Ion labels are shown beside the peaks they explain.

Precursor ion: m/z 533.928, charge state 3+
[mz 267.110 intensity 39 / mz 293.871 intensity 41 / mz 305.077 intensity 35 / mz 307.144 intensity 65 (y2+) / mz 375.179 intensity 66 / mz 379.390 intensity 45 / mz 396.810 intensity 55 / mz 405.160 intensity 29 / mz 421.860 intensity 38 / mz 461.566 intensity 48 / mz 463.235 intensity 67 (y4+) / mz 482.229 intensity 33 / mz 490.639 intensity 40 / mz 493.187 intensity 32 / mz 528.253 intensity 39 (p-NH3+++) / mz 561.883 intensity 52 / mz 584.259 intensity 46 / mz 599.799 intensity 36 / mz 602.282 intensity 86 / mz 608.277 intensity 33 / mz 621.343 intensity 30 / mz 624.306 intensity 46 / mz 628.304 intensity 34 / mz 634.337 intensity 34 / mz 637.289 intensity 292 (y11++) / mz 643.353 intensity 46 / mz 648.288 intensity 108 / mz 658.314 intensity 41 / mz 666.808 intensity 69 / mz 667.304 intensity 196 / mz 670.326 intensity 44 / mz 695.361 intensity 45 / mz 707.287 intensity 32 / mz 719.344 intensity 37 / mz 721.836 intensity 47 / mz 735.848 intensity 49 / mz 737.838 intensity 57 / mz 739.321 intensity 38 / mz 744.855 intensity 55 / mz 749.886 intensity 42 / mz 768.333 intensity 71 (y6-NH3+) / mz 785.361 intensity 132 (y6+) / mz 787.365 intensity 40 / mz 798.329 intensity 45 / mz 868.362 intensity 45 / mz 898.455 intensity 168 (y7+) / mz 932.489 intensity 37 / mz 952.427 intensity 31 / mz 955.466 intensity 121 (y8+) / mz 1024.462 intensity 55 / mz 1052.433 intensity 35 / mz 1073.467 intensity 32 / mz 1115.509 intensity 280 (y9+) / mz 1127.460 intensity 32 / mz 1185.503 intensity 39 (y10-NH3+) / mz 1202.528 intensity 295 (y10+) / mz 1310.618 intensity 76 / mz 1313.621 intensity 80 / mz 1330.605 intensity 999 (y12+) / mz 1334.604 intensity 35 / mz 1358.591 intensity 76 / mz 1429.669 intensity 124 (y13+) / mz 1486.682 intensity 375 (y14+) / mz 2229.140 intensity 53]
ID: LGVGASC[+57.0215]GIQH[+57.0215]GVC[+57.0215]K
Probability: 75%
Observed mass: 1598.762 Da

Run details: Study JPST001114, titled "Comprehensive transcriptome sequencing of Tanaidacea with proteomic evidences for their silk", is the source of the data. Sample species: Zeuxo ezoensis. The digest was prepared with trypsin. The instrument used was timsTOF Pro.